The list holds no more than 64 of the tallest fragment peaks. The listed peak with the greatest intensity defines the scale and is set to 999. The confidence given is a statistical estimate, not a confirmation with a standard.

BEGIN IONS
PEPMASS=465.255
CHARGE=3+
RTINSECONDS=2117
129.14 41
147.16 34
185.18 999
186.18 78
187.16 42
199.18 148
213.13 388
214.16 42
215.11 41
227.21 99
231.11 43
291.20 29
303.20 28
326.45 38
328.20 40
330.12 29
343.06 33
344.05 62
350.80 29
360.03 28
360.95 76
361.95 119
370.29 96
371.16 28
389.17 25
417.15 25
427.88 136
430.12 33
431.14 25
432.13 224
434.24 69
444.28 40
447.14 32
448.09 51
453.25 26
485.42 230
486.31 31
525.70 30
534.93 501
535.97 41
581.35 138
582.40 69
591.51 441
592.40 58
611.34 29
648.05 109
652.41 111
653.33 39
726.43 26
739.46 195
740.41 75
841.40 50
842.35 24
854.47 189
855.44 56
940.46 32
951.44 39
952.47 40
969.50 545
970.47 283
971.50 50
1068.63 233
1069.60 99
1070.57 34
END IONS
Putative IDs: {"VLIVDDSAFMRK": "confident"}
Modified residues: none | Calculated mass: 1392.7435 Da | Share of listed intensity explained: 73% | Bond coverage: 11 of 11 | Protein's organism: Ruminiclostridium cellulolyticum | Residues the ladder does not order: none
Labelled peaks:
| m/z | ion |
|---|---|
| 147.16 | y1 |
| 303.20 | y2 |
| 434.24 | y3 |
| 581.35 | y4 |
| 291.20 | y4^2+ |
| 652.41 | y5 |
| 739.46 | y6 |
| 370.29 | y6^2+ |
| 854.47 | y7 |
| 427.88 | y7^2+ |
| 969.50 | y8 |
| 485.42 | y8^2+ |
| 1068.63 | y9 |
| 534.93 | y9^2+ |
| 591.51 | y10^2+ |
| 648.05 | y11^2+ |
| 213.13 | b2 |
| 328.20 | b6^2+ |
| 129.14 | y1-H2O |
| 951.44 | y8-H2O |
| 952.47 | y8-NH3 |
| 185.18 | a2 |
| 653.33 | y5 13C |
| 740.41 | y6 13C |
| 855.44 | y7 13C |
| 970.47 | y8 13C |
| 1069.60 | y9 13C |

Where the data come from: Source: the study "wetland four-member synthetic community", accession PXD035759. Recorded for this sample: organism: Ruminiclostridium cellulolyticum + Desulfovibrio vulgaris + Methanospirillum hungatei + Methanosaeta concilii; strain: H10 + Hildenborough + JF-1 + GP6; material: cells (quad-culture cell pellet); medium: modified VM medium with 10 g/L cellulose. Proteins were digested with trypsin. The instrument in this experiment was LTQ Orbitrap Elite; ions were fragmented by HCD. Fragment masses are of low resolution, good to about 0.5 m/z.